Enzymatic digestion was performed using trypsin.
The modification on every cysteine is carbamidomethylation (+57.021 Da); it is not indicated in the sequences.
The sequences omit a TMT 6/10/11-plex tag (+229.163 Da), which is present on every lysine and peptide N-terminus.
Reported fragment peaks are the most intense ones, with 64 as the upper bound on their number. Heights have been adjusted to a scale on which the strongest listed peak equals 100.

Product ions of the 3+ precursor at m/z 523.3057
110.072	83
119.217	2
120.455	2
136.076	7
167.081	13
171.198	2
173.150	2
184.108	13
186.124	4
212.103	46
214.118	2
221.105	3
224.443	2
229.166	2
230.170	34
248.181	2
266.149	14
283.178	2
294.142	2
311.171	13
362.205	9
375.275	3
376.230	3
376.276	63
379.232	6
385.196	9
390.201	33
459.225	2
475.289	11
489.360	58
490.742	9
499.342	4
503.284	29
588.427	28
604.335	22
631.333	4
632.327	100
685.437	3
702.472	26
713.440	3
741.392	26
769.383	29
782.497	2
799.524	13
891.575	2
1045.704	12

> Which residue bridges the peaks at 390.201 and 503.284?
Gap of 113.083 observed, consistent with residue mass 113.084 for leucine or isoleucine (L/I).

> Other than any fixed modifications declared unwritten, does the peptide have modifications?
No, none.

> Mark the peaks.
| m/z | ion |
|---|---|
| 376.276 | y1 |
| 489.360 | y2 |
| 588.427 | y3 |
| 702.472 | y4 |
| 799.524 | y5 |
| 390.201 | b1 |
| 503.284 | b2 |
| 632.327 | b3 |
| 769.383 | b4 |
| 385.196 | b4 2+ |
| 490.742 | b6 2+ |
| 782.497 | y5-NH3 |
| 362.205 | a1 |
| 475.289 | a2 |
| 604.335 | a3 |
| 741.392 | a4 |
| 184.108 | internal PN-CO |
| 186.124 | internal NV-CO |
| 212.103 | internal PN |
| 214.118 | internal NV |
| 311.171 | internal PNV |
| 110.072 | imm(H) |
| 230.170 | whole tag |

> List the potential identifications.
CLEHPNVLK [0.99]